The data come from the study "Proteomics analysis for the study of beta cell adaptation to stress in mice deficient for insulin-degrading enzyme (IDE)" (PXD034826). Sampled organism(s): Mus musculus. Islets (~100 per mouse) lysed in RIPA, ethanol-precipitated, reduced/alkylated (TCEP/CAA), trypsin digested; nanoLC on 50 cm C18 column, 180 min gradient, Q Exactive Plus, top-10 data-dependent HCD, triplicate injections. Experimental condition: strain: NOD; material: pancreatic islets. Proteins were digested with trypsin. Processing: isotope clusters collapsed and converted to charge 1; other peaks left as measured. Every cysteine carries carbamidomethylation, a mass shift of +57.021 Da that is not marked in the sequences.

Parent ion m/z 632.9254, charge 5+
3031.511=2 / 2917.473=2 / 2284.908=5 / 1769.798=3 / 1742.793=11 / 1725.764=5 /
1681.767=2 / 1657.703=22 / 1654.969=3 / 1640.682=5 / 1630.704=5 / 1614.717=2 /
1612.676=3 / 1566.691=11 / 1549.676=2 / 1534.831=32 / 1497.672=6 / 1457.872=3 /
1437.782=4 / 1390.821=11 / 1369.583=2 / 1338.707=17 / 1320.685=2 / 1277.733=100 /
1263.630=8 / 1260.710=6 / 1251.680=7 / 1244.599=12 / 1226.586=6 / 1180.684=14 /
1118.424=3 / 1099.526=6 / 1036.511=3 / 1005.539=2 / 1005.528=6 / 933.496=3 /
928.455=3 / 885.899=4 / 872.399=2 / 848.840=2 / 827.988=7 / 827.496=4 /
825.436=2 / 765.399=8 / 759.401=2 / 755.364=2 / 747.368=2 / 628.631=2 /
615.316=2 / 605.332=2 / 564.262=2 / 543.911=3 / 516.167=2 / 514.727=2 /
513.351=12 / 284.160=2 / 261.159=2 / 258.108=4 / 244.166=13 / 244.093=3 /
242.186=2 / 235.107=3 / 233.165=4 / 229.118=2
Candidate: KDGSASGTTLLEALDCILPPTRPTDKPLR with a calcium ion in place of two protons (+37.947 Da); the site is not settled
Match probability: 40%
Measured neutral mass: 3159.591 Da
Marked peaks: 229.118 -> internal LD; 513.351 -> y_4; 885.899 -> b_17²⁺; 1180.684 -> y_10; 1260.710 -> y_11-NH3; 1277.733 -> y_11; 1390.821 -> y_12; 1497.672 -> b_15; 1640.682 -> b_16-NH3; 1657.703 -> b_16; 2917.473 -> y_27